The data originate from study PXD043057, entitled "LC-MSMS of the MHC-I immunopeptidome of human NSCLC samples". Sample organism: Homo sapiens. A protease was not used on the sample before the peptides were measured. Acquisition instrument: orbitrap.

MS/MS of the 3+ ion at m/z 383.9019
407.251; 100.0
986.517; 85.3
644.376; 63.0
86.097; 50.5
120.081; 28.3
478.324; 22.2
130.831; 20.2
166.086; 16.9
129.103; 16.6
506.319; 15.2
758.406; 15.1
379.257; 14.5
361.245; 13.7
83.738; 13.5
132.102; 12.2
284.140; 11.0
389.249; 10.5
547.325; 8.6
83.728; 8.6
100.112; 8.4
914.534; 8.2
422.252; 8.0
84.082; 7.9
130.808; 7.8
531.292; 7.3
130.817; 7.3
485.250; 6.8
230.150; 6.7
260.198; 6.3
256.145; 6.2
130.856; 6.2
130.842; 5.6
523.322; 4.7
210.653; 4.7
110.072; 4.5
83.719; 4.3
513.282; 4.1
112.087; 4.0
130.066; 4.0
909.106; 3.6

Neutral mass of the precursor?
Multiplying (m/z − 1.00728) by 3 gives a neutral mass of 1148.684 Da.

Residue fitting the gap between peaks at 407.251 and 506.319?
They sit 99.068 apart, and that matches valine (V) (residue mass 99.068).

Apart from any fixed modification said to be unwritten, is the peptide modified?
Modifications to report: none.

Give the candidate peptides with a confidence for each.
- RIHVPWTKL (99%)

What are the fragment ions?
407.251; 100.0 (b3)
986.517; 85.3 (unknown)
644.376; 63.0 (y5)
86.097; 50.5 (Imm-L/I)
120.081; 28.3 (unknown)
478.324; 22.2 (a4)
130.831; 20.2 (unknown)
166.086; 16.9 (unknown)
129.103; 16.6 (unknown)
506.319; 15.2 (b4)
758.406; 15.1 (unknown)
379.257; 14.5 (a3)
361.245; 13.7 (y3)
83.738; 13.5 (unknown)
132.102; 12.2 (y1)
284.140; 11.0 (internal PW)
389.249; 10.5 (unknown)
547.325; 8.6 (y4)
83.728; 8.6 (unknown)
100.112; 8.4 (unknown)
914.534; 8.2 (unknown)
422.252; 8.0 (unknown)
84.082; 7.9 (Imm-K-NH3)
130.808; 7.8 (unknown)
531.292; 7.3 (unknown)
130.817; 7.3 (unknown)
485.250; 6.8 (unknown)
230.150; 6.7 (internal TK)
260.198; 6.3 (y2)
256.145; 6.2 (internal PW-CO)
130.856; 6.2 (unknown)
130.842; 5.6 (unknown)
523.322; 4.7 (unknown)
210.653; 4.7 (unknown)
110.072; 4.5 (Imm-H)
83.719; 4.3 (unknown)
513.282; 4.1 (internal PWTK)
112.087; 4.0 (Imm-R-NH3)
130.066; 4.0 (unknown)
909.106; 3.6 (unknown)

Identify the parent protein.
Intermembrane lipid transfer protein VPS13B (VPS13B, Q7Z7G8), residues 66 to 74.